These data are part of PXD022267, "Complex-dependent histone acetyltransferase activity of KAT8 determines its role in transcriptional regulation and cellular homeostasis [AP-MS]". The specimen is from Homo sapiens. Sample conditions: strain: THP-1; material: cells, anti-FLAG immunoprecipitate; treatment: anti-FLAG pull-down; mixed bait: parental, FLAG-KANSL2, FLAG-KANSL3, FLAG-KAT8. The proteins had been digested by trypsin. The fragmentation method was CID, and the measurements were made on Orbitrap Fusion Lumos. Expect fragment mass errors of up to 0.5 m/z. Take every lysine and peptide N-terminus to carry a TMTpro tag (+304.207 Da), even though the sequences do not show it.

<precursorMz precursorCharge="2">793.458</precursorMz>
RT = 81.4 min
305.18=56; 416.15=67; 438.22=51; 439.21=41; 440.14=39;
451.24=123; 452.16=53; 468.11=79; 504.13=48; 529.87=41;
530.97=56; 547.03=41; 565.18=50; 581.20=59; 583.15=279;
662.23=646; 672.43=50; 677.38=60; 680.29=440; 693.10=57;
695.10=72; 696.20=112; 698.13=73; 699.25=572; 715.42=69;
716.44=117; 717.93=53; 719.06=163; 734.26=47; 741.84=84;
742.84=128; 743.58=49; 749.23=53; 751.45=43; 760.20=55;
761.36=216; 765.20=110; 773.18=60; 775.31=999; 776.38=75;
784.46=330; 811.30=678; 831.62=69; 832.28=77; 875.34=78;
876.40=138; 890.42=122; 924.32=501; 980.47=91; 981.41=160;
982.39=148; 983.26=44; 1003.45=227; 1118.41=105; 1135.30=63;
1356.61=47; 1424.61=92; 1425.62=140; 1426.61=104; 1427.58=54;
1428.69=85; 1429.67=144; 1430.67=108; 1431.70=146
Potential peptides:
* YDIDLPNK - almost certain, 99%
PTMs: only the fixed ones
Theoretical neutral mass: 1584.9009 Da
Explained intensity: 47%
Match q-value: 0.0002
Species: Homo sapiens
Peak labels: y4 = 775.31, b4 = 811.30, y3 = 662.23, b5 = 924.32, parent-H2O²⁺ = 784.46, b2 = 583.15, y6 = 1003.45, y1 = 451.24, y5 = 890.42, b3 = 696.20, y7 or b7-NH3 = 1118.41, b1 = 468.11, y4 isotope = 776.38, b7 = 1135.30